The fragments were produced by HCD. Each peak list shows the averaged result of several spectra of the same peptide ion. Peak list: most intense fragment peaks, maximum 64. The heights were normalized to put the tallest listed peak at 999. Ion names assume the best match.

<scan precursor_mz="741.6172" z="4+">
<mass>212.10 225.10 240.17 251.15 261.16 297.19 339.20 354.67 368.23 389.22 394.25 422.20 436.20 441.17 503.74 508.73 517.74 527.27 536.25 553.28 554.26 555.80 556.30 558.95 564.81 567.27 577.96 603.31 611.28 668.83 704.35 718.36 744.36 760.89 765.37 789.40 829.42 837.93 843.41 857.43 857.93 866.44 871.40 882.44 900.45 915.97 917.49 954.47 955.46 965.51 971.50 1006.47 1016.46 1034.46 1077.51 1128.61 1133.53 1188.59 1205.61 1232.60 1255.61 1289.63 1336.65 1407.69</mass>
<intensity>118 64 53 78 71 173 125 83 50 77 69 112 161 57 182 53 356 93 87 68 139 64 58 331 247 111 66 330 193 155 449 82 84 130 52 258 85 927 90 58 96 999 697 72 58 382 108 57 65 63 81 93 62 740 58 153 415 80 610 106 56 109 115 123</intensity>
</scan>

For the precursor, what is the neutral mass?
The calculation (m/z − 1.00728) × 4 returns 2962.440 Da.

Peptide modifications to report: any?
The answer is no.

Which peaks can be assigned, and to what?
mz,ion
261.16,y2+
389.22,y4+
744.36,y7+
900.45,y8+
971.50,y9+
1205.61,y11+
603.31,y11++
1336.65,y12+
668.83,y12++
1407.69,y13+
704.35,y13++
760.89,y14++
789.40,y15++
837.93,y16++
558.95,y16+++
866.44,y17++
577.96,y17+++
915.97,y18++
965.51,y19++
225.10,b2+
441.17,b4+
554.26,b5+
611.28,b6+
354.67,b7++
871.40,b8+
436.20,b8++
1034.46,b9+
517.74,b9++
1133.53,b10+
567.27,b10++
1232.60,b11+
1289.63,b12+
882.44,y8-H2O+
954.47,y9-NH3+
1188.59,y11-NH3+
829.42,y16-NH3++
857.43,y17-H2O++
857.93,y17-NH3++
536.25,b5-H2O+
1016.46,b9-H2O+
508.73,b9-H2O++
843.41,a8+
1006.47,a9+
212.10,int(GPG)
339.20,int(PGIA)
955.46,y9-NH3+ 13C

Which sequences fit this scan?
SHDTIGPYYVVGPGIAMPHARPEEGANK - very high

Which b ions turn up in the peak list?
b2, b4, b5, b6, b7, b8, b9, b10, b11 and b12.

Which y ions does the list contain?
y2, y4, y7, y8, y9, y11, y12, y13, y14, y15, y16, y17, y18 and y19.